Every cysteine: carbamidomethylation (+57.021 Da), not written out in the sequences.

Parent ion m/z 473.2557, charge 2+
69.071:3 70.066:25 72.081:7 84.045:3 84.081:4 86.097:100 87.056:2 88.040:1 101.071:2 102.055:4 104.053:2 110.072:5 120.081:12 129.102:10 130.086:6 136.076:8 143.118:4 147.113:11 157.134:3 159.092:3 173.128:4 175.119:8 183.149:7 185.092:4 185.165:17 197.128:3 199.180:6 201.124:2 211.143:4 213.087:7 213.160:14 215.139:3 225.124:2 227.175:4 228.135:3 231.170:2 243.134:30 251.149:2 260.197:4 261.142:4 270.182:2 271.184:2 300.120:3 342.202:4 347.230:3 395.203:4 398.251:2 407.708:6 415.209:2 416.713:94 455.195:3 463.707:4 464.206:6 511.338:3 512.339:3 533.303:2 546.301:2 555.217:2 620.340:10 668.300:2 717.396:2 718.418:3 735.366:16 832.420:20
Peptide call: IPDSWSLK - 0.99
Modified residues: none
Molecular formula: C44H68N10O13
Theoretical neutral mass: 944.4967 Da
Explained intensity: 64%
Bond coverage: 7 of 7
From protein: Uncharacterized protein (PSYICH_LOCUS4384, A0A9P0CR35)
Taxon: Psylliodes chrysocephalus
Measured neutral mass: 944.497 Da
Stretches of unproven order: none
Annotation:
mz,ion
70.066,immonium P
84.081,immonium K-17
86.097,immonium L/I
88.040,immonium D
129.102,y1-18
130.086,y1-17
147.113,y1
159.092,immonium W
173.128,int(SL-28)
183.149,a2
185.092,int(PD-28)
201.124,int(SL)
211.143,b2
213.087,int(PD)
260.197,y2
300.120,int(PDS)
347.230,y3
407.708,y7-18^2
416.713,y7^2
533.303,y4
620.340,y5
668.300,b6-18
735.366,y6
832.420,y7

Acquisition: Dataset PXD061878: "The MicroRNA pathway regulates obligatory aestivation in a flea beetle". Source organism: Psylliodes chrysocephalus. Recorded for this sample: material: whole body, adult females (pool of 4). Protease: trypsin. Acquired on Q Exactive with HCD.